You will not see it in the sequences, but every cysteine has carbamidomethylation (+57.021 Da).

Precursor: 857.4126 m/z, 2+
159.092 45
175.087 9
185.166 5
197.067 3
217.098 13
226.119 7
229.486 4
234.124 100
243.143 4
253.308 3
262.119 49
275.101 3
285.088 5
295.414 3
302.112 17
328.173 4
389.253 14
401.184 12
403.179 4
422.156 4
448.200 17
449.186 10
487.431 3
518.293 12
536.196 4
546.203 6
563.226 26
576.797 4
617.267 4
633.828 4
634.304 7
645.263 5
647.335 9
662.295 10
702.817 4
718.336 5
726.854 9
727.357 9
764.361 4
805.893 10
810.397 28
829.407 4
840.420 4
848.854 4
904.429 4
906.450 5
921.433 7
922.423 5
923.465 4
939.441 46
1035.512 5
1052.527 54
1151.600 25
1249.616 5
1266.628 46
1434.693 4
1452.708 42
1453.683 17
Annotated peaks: 389.253 -> y3+ +NKK; 518.293 -> y4+ +E; 647.335 -> y5+ +E; 810.397 -> y6+ +Y; 939.441 -> y7+ +E; 1052.527 -> y8+ +I; 1151.600 -> y9+ +V; 1266.628 -> y10+ +D; 1452.708 -> y11+ +W; 726.854 -> y11++; 262.119 -> b2+ +NF; 448.200 -> b3+ +W; 563.226 -> b4+ +D; 662.295 -> b5+ +V; 904.429 -> b7+ +IE; 921.433 -> y7-H2O+; 922.423 -> y7-NH3+; 1035.512 -> y8-NH3+; 1249.616 -> y10-NH3+; 1434.693 -> y11-H2O+; 718.336 -> y11-NH3++; 546.203 -> b4-NH3+; 645.263 -> b5-NH3+; 234.124 -> a2+; 302.112 -> internal-WD; 401.184 -> internal-WDV; 422.156 -> internal-EYE; 449.186 -> internal-FWD; 536.196 -> internal-YEEN; 159.092 -> immonium W; 727.357 -> y11++ 13C
Peptide matches:
  NFWDVIEYEENKK (confidence 0.99)
Modifications: none | Molecular formula: C79H112N18O25 | Precursor error: +3.5 ppm | Bond coverage: 9 of 12 | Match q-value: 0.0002 | Residues whose order the peaks leave open: N1-F2, N11-K13

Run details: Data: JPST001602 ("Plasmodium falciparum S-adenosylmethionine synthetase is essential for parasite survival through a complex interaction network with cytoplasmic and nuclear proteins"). Conditions of this sample: organism: Plasmodium falciparum; strain: NF54; extract: streptavidin pull-down of biotinylated proteins; method: nanoLC-MS/MS Orbitrap Exploris 480 DDA positive mode. Digestion of the proteins employed trypsin. Peptide fragmentation: HCD.